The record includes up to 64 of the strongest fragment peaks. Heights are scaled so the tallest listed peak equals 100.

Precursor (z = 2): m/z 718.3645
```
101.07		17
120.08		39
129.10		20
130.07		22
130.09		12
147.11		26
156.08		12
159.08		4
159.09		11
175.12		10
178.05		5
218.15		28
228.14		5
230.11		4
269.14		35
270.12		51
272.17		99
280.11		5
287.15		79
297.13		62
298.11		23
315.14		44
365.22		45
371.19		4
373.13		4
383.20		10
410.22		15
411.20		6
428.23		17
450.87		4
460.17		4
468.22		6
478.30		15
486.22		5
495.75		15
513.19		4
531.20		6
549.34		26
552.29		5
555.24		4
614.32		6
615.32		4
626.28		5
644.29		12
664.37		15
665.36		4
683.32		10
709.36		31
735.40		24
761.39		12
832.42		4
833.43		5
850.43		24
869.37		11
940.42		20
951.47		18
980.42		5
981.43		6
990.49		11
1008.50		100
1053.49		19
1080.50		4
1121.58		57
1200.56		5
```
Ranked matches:
#1 QWIGTDADALFAK: 0.99
Precursor error: +0.1 ppm | Protein: Polyphosphate glucokinase (RAM_13220, A0A9R0NUY5) | Location: 87-99 | Precursor neutral mass: 1434.714 Da | Residues the ladder does not order: Q1-W2
Peak annotations: 147.11 y1, 218.15 y2, 365.22 y3, 478.30 y4, 549.34 y5, 664.37 y6, 735.40 y7, 850.43 y8, 951.47 y9, 1008.50 y10, 1121.58 y11, 315.14 b2, 428.23 b3, 129.10 y1-H2O, 130.09 y1-NH3, 832.42 y8-H2O, 990.49 y10-H2O, 495.75 y10-H2O^2, 552.29 y11-H2O^2, 297.13 b2-H2O, 410.22 b3-H2O, 411.20 b3-NH3, 468.22 b4-NH3, 683.32 b6-H2O, 869.37 b8-H2O, 940.42 b9-H2O, 1053.49 b10-H2O, 1200.56 b11-H2O, 101.07 a1, 287.15 a2, 709.36 precursor-H2O^2, 159.08 int. GT, 371.19 int. ADAL, 373.13 int. DADA, 120.08 immonium F, 159.09 immonium W

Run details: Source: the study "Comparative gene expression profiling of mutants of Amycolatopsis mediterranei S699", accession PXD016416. Material from Amycolatopsis mediterranei S699 was analysed. Sample conditions: material: cells. The digestion used trypsin. Acquisition was done on Q Exactive.